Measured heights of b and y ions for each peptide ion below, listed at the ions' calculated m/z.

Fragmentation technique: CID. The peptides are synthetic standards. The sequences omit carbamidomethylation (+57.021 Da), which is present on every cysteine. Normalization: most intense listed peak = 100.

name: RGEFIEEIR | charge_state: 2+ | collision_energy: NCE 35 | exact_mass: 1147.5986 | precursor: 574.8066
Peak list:
175.1190, 7.00 "y1"
288.2030, 70.02 "y2"
343.1725, 4.00 "b3"
417.2456, 11.00 "y3"
431.2087, 1.00 "b7++"
487.7507, 1.00 "b8++"
490.2408, 4.00 "b4"
546.2882, 7.00 "y4"
603.3250, 4.00 "b5"
659.3723, 2.00 "y5"
732.3675, 18.99 "b6"
806.4407, 9.00 "y6"
861.4101, 100.00 "b7"
935.4833, 3.00 "y7"
974.4942, 12.00 "b8"
992.5048, 9.00 "y8"

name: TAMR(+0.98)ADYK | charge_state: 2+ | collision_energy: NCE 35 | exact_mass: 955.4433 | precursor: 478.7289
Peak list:
147.1128, 3.00 "y1"
173.0921, 30.00 "b2"
231.1125, 1.00 "b4++"
304.1326, 8.00 "b3"
310.1761, 79.00 "y2"
392.6866, 87.99 "y6++"
425.2031, 14.00 "y3"
428.2051, 7.00 "y7++"
461.2177, 23.00 "b4"
496.2402, 36.01 "y4"
532.2548, 5.00 "b5"
647.2817, 39.99 "b6"
653.3253, 34.01 "y5"
784.3658, 100.00 "y6"
810.3451, 5.00 "b7"
855.4029, 2.00 "y7"

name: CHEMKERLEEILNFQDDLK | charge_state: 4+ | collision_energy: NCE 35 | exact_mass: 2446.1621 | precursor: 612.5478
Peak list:
260.1969, 7.00 "y2"
298.0968, 1.00 "b2"
309.6583, 2.00 "y5++"
375.2238, 3.00 "y3"
383.1925, 11.00 "y6++"
427.1394, 3.00 "b3"
440.2140, 18.01 "y7++"
448.2008, 2.00 "b10+++"
486.2129, 24.00 "b7++"
490.2508, 22.00 "y4"
496.7560, 7.00 "y8++"
523.5901, 52.98 "b12+++"
544.9579, 1.00 "y13+++"
553.2980, 2.00 "y9++"
561.6045, 66.99 "b13+++"
587.9721, 1.00 "y14+++"
618.3093, 9.00 "y5"
653.3135, 9.00 "b15+++"
671.7975, 14.00 "b10++"
674.3506, 2.00 "y16+++"
686.2749, 4.00 "b5"
691.6558, 3.00 "b16+++"
728.3396, 100.00 "b11++"
729.9981, 14.00 "b17+++"
763.0511, 1.00 "y18+++"
765.3777, 29.00 "y6"
767.6928, 8.00 "b18+++"
784.8816, 54.98 "b12++"
841.9031, 49.00 "b13++"
879.4207, 35.01 "y7"
881.4545, 4.00 "y14++"
915.4373, 7.00 "b14++"
992.5048, 2.00 "y8"
1094.4935, 2.00 "b17++"

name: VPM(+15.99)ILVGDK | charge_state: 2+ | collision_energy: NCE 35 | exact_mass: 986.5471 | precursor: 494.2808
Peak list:
197.1284, 2.00 "b2"
262.1397, 1.00 "y2"
319.1612, 4.00 "y3"
344.1638, 1.00 "b3"
396.2202, 5.00 "y7++"
418.2296, 4.00 "y4"
444.7466, 100.00 "y8++"
457.2479, 3.00 "b4"
531.3137, 5.00 "y5"
570.3320, 3.00 "b5"
644.3978, 5.00 "y6"
669.4004, 3.00 "b6"
791.4332, 9.00 "y7"
841.4488, 3.00 "b8"
888.4859, 4.00 "y8"

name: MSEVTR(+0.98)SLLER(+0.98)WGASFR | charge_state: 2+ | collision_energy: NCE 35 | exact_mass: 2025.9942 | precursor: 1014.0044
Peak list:
322.1874, 11.00 "y2"
409.2194, 37.01 "y3"
447.1908, 3.00 "b4"
480.2565, 25.00 "y4"
537.2780, 87.99 "y5"
548.2385, 3.00 "b5"
561.7881, 1.00 "y9++"
574.2868, 1.00 "b10++"
618.3302, 1.00 "y10++"
705.3236, 9.00 "b6"
723.3573, 100.00 "y6"
740.3888, 1.00 "y12++"
774.3798, 2.00 "b13++"
790.9126, 2.00 "y13++"
792.3557, 5.00 "b7"
840.4468, 2.00 "y14++"
853.4143, 5.00 "b15++"
880.4424, 46.00 "y7"
904.9681, 2.00 "y15++"
905.4397, 15.00 "b8"
926.9485, 1.00 "b16++"
948.4841, 3.00 "y16++"
1018.5237, 7.00 "b9"
1122.5691, 34.01 "y9"
1147.5664, 28.00 "b10"
1235.6531, 9.00 "y10"
1304.6515, 25.00 "b11"
1322.6852, 39.99 "y11"
1479.7703, 9.00 "y12"
1490.7308, 31.01 "b12"
1547.7522, 12.00 "b13"
1580.8180, 6.00 "y13"
1618.7894, 25.00 "b14"
1705.8214, 8.00 "b15"

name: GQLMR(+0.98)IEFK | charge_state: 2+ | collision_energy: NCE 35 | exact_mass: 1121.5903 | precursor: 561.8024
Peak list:
186.0873, 37.01 "b2"
294.1812, 100.00 "y2"
299.1714, 39.99 "b3"
350.6942, 1.00 "b6++"
415.2155, 4.00 "b7++"
423.2238, 72.02 "y3"
430.2119, 22.00 "b4"
469.2624, 34.01 "y7++"
488.7497, 5.00 "b8++"
533.2917, 15.00 "y8++"
536.3079, 60.01 "y4"
587.2970, 9.00 "b5"
693.3930, 30.00 "y5"
700.3810, 24.00 "b6"
824.4335, 93.02 "y6"
829.4236, 62.01 "b7"
937.5176, 98.00 "y7"
976.4921, 32.01 "b8"

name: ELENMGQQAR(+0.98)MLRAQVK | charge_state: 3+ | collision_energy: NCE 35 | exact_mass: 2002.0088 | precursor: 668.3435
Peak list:
243.1339, 2.00 "b2"
301.1927, 1.00 "y5++"
357.7347, 1.00 "y6++"
423.2549, 7.00 "y7++"
445.2769, 1.00 "y4"
501.7975, 6.00 "y8++"
537.3160, 12.00 "y9++"
601.3780, 15.00 "y5"
617.2599, 4.00 "b5"
645.2843, 3.00 "b11++"
693.8854, 100.00 "y12++"
759.4056, 20.00 "y13++"
816.4271, 29.00 "y14++"
879.4247, 2.00 "b15++"
880.9484, 38.99 "y15++"
928.9589, 1.00 "b16++"
937.4904, 2.00 "y16++"

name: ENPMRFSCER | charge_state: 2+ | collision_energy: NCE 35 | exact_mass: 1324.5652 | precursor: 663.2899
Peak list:
304.1616, 1.00 "y2"
341.1456, 1.00 "b3"
464.1922, 2.00 "y3"
511.7128, 3.00 "b8++"
541.7471, 14.00 "y8++"
551.2242, 6.00 "y4"
576.2341, 3.00 "b9++"
598.7686, 100.00 "y9++"
628.2872, 6.00 "b5"
698.2927, 11.00 "y5"
775.3556, 3.00 "b6"
854.3937, 1.00 "y6"
862.3876, 2.00 "b7"
1022.4183, 5.00 "b8"
1151.4608, 20.00 "b9"

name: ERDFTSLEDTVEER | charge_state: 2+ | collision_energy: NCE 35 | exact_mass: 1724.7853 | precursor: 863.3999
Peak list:
286.1510, 6.00 "b2"
304.1616, 27.00 "y2"
401.1779, 8.00 "b3"
433.2041, 5.00 "y3"
532.2725, 4.00 "y4"
548.2463, 2.00 "b4"
589.7804, 5.00 "y10++"
597.7673, 4.00 "b10++"
633.3203, 100.00 "y5"
649.2940, 3.00 "b5"
663.3146, 1.00 "y11++"
720.8281, 2.00 "y12++"
736.3260, 2.00 "b6"
748.3472, 22.00 "y6"
798.8787, 96.00 "y13++"
849.4101, 10.00 "b7"
877.3898, 10.00 "y7"
978.4527, 16.00 "b8"
990.4738, 10.00 "y8"
1077.5059, 16.00 "y9"
1093.4796, 89.99 "b9"
1178.5536, 12.00 "y10"
1194.5273, 4.00 "b10"
1293.5957, 11.00 "b11"
1325.6219, 27.00 "y11"
1422.6383, 47.00 "b12"
1440.6489, 15.00 "y12"
1551.6809, 14.00 "b13"

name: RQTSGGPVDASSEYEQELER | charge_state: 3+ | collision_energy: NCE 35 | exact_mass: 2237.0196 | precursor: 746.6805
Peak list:
265.6377, 2.00 "b5++"
285.1670, 2.00 "b2"
304.1616, 42.99 "y2"
337.6770, 2.00 "y5++"
342.6748, 3.00 "b7++"
386.2146, 4.00 "b3"
392.2090, 6.00 "b8++"
402.1983, 1.00 "y6++"
417.2456, 27.00 "y3"
449.7225, 17.00 "b9++"
473.2467, 4.00 "b4"
483.7300, 14.00 "y7++"
485.2411, 26.00 "b10++"
528.7571, 23.00 "b11++"
530.2681, 5.00 "b5"
546.2882, 33.01 "y4"
548.2513, 7.00 "y8++"
572.2731, 8.00 "b12++"
587.2896, 9.00 "b6"
591.7673, 12.00 "y9++"
635.2833, 12.00 "y10++"
636.7944, 34.01 "b13++"
670.8019, 5.00 "y11++"
674.3468, 50.98 "y5"
684.3423, 5.00 "b7"
718.3260, 36.01 "b14++"
728.3154, 37.99 "y12++"
777.8495, 2.00 "y13++"
782.8474, 29.00 "b15++"
783.4108, 56.01 "b8"
803.3893, 50.98 "y6"
826.3759, 3.00 "y14++"
846.8766, 54.98 "b16++"
854.8867, 3.00 "y15++"
883.3974, 3.00 "y16++"
898.4377, 13.00 "b9"
911.3979, 64.99 "b17++"
926.9134, 3.00 "y17++"
966.4527, 73.00 "y7"
967.9399, 89.01 "b18++"
969.4749, 24.00 "b10"
977.4373, 2.00 "y18++"
1032.4613, 100.00 "b19++"
1056.5068, 12.00 "b11"
1095.4952, 18.99 "y8"
1143.5389, 4.00 "b12"
1182.5273, 20.00 "y9"
1269.5593, 8.00 "y10"
1272.5815, 10.00 "b13"
1340.5964, 2.00 "y11"
1435.6448, 2.00 "b14"
1455.6234, 3.00 "y12"
1564.6874, 2.00 "b15"